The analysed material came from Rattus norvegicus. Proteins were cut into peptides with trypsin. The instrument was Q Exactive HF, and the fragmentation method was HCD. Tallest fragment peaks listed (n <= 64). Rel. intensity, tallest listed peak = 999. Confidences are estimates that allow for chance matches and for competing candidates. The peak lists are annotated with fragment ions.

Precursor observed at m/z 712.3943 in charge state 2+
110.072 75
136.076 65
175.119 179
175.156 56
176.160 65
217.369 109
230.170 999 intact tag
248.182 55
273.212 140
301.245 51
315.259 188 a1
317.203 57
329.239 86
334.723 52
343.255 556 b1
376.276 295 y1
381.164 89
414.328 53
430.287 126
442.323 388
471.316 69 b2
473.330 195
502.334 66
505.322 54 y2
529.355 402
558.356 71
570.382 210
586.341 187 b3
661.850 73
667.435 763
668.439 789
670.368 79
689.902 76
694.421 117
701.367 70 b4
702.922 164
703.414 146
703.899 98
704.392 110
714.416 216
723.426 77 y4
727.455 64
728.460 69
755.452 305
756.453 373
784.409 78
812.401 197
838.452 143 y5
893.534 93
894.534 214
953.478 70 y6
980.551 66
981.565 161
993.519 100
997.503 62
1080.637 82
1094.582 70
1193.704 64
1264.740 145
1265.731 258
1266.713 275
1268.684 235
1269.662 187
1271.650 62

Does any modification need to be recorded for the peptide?
Yes, modified as follows: a TMT 6/10/11-plex tag on the N-terminus, deamidation on N3 and a TMT 6/10/11-plex tag on K8.

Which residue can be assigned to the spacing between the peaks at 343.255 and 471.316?
For a gap of 128.061, the match is glutamine (Q), with residue mass 128.059.

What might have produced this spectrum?
1) (tmt)-LQN(deam)DFAEK(tmt) | secure

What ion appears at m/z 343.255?
m/z 343.255 is due to b1, that is, the first residue (L), charge 1+.

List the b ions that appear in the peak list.
b1, b2, b3 and b4.

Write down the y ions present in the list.
y1, y2, y4, y5 and y6.